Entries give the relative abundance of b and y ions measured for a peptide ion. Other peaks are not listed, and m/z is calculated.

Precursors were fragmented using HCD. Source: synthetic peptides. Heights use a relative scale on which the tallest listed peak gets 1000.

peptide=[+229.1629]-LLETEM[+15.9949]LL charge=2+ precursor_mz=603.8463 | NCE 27
132.102 / 71 <y1>
245.186 / 364 <y2>
343.254 / 30 <b1>
392.221 / 111 <y3>
456.338 / 121 <b2>
585.381 / 242 <b3>
686.429 / 141 <b4>
815.471 / 545 <b5>
962.507 / 1000 <b6>
1075.591 / 121 <b7>

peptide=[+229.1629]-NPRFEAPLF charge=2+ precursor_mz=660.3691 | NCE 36
166.086 / 160 <y1>
279.170 / 140 <y2>
344.213 / 530 <b1>
372.721 / 60 <b4²⁺>
376.223 / 270 <y3>
437.243 / 940 <b5²⁺>
440.240 / 20 <y7²⁺>
441.266 / 30 <b2>
447.260 / 50 <y4>
472.761 / 400 <b6²⁺>
521.288 / 1000 <b7²⁺>
577.830 / 350 <b8²⁺>
597.367 / 50 <b3>
744.435 / 30 <b4>
873.478 / 320 <b5>
879.472 / 10 <y7>
944.515 / 260 <b6>
976.525 / 250 <y8>
1041.568 / 10 <b7>
1154.652 / 40 <b8>

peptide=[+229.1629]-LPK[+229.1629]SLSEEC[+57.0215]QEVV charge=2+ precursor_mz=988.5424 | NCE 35
118.086 / 20 <y1>
217.155 / 40 <y2>
343.254 / 520 <b1>
440.307 / 10 <b2>
542.860 / 90 <b6²⁺>
607.381 / 210 <b7²⁺>
671.903 / 290 <b8²⁺>
751.918 / 360 <b9²⁺>
797.565 / 40 <b3>
815.947 / 650 <b10²⁺>
880.469 / 1000 <b11²⁺>
884.597 / 30 <b4>
930.003 / 170 <b12²⁺>
997.681 / 40 <b5>
1084.713 / 20 <b6>
1213.756 / 50 <b7>
1342.798 / 60 <b8>
1502.829 / 20 <b9>
1630.887 / 10 <b10>
1633.830 / 50 <y12>

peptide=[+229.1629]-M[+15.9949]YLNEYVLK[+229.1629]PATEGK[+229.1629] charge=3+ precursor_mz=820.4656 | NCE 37
376.276 / 60 <y1>
377.206 / 60 <b1>
416.242 / 10 <y6²⁺>
433.297 / 160 <y2>
540.269 / 30 <b2>
562.340 / 70 <y3>
594.871 / 140 <y7²⁺>
651.413 / 110 <y8²⁺>
653.353 / 30 <b3>
663.387 / 100 <y4>
700.948 / 60 <y9²⁺>
734.425 / 70 <y5>
767.396 / 30 <b4>
782.479 / 110 <y10²⁺>
814.960 / 150 <b9²⁺>
831.477 / 1000 <y6>
847.000 / 30 <y11²⁺>
896.439 / 60 <b5>
904.022 / 70 <y12²⁺>
960.564 / 60 <y13²⁺>
1042.096 / 80 <y14²⁺>
1059.502 / 50 <b6>
1158.570 / 40 <b7>
1188.735 / 70 <y7>
1271.654 / 30 <b8>
1301.819 / 50 <y8>
1400.888 / 20 <y9>

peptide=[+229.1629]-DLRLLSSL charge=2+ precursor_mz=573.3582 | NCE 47
132.102 / 303 <y1>
219.134 / 339 <y2>
306.166 / 54 <y3>
345.197 / 1000 <b1>
364.237 / 107 <b4²⁺>
420.779 / 71 <b5²⁺>
458.281 / 500 <b2>
464.295 / 54 <b6²⁺>
507.811 / 71 <b7²⁺>
614.382 / 54 <b3>
688.435 / 643 <y6>
727.466 / 18 <b4>
801.519 / 696 <y7>

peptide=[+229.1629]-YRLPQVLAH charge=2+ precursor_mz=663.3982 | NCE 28
156.077 / 1000 <y1>
227.114 / 280 <y2>
340.198 / 80 <y3>
393.234 / 20 <b1>
439.266 / 20 <y4>
444.269 / 40 <b5²⁺>
493.803 / 100 <b6²⁺>
549.335 / 40 <b2>
550.345 / 360 <b7²⁺>
585.863 / 640 <b8²⁺>
662.419 / 40 <b3>
664.378 / 90 <y6>
777.462 / 20 <y7>
887.530 / 50 <b5>
933.563 / 20 <y8>
986.598 / 140 <b6>
1099.682 / 270 <b7>
1170.720 / 750 <b8>

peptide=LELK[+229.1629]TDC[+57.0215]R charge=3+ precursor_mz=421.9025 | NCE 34
175.119 / 340 <y1>
243.134 / 200 <b2>
335.150 / 1000 <y2>
450.177 / 40 <y3>
454.745 / 140 <y5²⁺>
511.287 / 310 <y6²⁺>
551.224 / 130 <y4>
575.808 / 160 <y7²⁺>

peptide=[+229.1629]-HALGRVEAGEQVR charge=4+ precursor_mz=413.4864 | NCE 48
175.119 / 1000 <y1>
184.118 / 370 <b1²⁺>
219.637 / 30 <b2²⁺>
255.496 / 20 <b5³⁺>
274.187 / 210 <y2>
276.179 / 10 <b3²⁺>
304.690 / 20 <b4²⁺>
367.229 / 990 <b1>
382.740 / 140 <b5²⁺>
402.246 / 160 <y3>
438.266 / 380 <b2>
496.796 / 70 <b7²⁺>
531.289 / 30 <y4>
551.350 / 100 <b3>
588.310 / 70 <y5>
608.372 / 80 <b4>
659.347 / 80 <y6>
788.390 / 50 <y7>
887.458 / 30 <y8>

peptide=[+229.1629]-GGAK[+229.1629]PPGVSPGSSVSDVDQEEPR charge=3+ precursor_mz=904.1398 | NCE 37
175.119 / 150 <y1>
272.172 / 1000 <y2>
287.192 / 50 <b1>
344.213 / 60 <b2>
386.758 / 430 <b4²⁺>
401.214 / 140 <y3>
415.250 / 170 <b3>
435.284 / 120 <b5²⁺>
512.321 / 610 <b7²⁺>
530.257 / 60 <y4>
561.855 / 490 <b8²⁺>
605.371 / 580 <b9²⁺>
658.315 / 700 <y5>
682.409 / 90 <b11²⁺>
725.925 / 110 <b12²⁺>
751.342 / 50 <y14²⁺>
769.441 / 140 <b13²⁺>
772.508 / 520 <b4>
773.342 / 110 <y6>
794.858 / 20 <y15²⁺>
818.975 / 70 <b14²⁺>
862.491 / 40 <b15²⁺>
869.561 / 30 <b5>
872.411 / 370 <y7>
920.004 / 160 <b16²⁺>
969.956 / 130 <y19²⁺>
987.438 / 80 <y8>
1023.635 / 70 <b7>
1027.052 / 80 <b18²⁺>
1074.470 / 230 <y9>
1122.703 / 100 <b8>
1148.585 / 10 <y20²⁺>
1155.603 / 10 <b20²⁺>
1173.538 / 70 <y10>
1209.736 / 100 <b9>
1220.124 / 10 <b21²⁺>
1260.570 / 90 <y11>
1268.650 / 20 <b22²⁺>
1347.602 / 50 <y12>
1404.624 / 90 <y13>
1501.677 / 200 <y14>
1588.708 / 100 <y15>
1687.777 / 20 <y16>
1744.798 / 20 <y17>
1841.851 / 30 <y18>
1938.904 / 50 <y19>

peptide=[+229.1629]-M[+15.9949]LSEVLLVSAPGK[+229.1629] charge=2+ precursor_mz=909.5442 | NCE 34
376.276 / 140 <y1>
377.206 / 90 <b1>
490.290 / 80 <b2>
530.350 / 1000 <y3>
601.387 / 210 <y4>
688.419 / 500 <y5>
706.364 / 110 <b4>
787.488 / 260 <y6>
805.433 / 160 <b5>
900.572 / 230 <y7>
918.517 / 140 <b6>
1013.656 / 140 <y8>
1031.601 / 130 <b7>
1112.724 / 50 <y9>
1130.669 / 90 <b8>
1217.701 / 40 <b9>
1328.799 / 50 <y11>

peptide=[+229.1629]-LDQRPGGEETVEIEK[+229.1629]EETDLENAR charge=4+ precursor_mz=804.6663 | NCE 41
175.119 / 430 <y1>
246.156 / 80 <y2>
343.254 / 230 <b1>
360.199 / 250 <y3>
371.724 / 100 <b4²⁺>
458.281 / 1000 <b2>
477.272 / 10 <b7²⁺>
489.242 / 70 <y4>
541.793 / 90 <b8²⁺>
586.340 / 140 <b3>
602.326 / 780 <y5>
606.315 / 130 <b9²⁺>
635.332 / 30 <y14³⁺>
656.838 / 160 <b10²⁺>
706.373 / 130 <b11²⁺>
714.060 / 50 <b15³⁺>
717.353 / 170 <y6>
742.441 / 40 <b4>
757.074 / 50 <b16³⁺>
770.894 / 370 <b12²⁺>
781.897 / 70 <y11²⁺>
800.088 / 30 <b17³⁺>
818.400 / 190 <y7>
825.408 / 10 <y20³⁺>
827.436 / 80 <b13²⁺>
838.439 / 90 <y12²⁺>
872.113 / 230 <b19³⁺>
891.957 / 100 <b14²⁺>
902.960 / 60 <y13²⁺>
920.128 / 80 <y22³⁺>
947.443 / 160 <y8>
952.494 / 50 <y14²⁺>
952.822 / 20 <b21³⁺>
1003.018 / 50 <y15²⁺>
1014.515 / 30 <b23³⁺>
1067.539 / 40 <y16²⁺>
1076.485 / 160 <y9>
1160.571 / 20 <y18²⁺>
1211.622 / 20 <b9>
1237.608 / 70 <y20²⁺>
1312.669 / 20 <b10>
1433.743 / 40 <y10>
1540.781 / 40 <b12>
1562.786 / 20 <y11>

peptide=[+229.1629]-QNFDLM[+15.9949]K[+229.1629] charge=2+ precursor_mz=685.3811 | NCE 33
358.229 / 630 <b1>
376.276 / 360 <y1>
472.272 / 290 <b2>
523.311 / 70 <y2>
619.340 / 190 <b3>
636.395 / 460 <y3>
734.367 / 1000 <b4>
751.422 / 80 <y4>
847.451 / 180 <b5>
898.491 / 50 <y5>
994.487 / 50 <b6>
1012.534 / 130 <y6>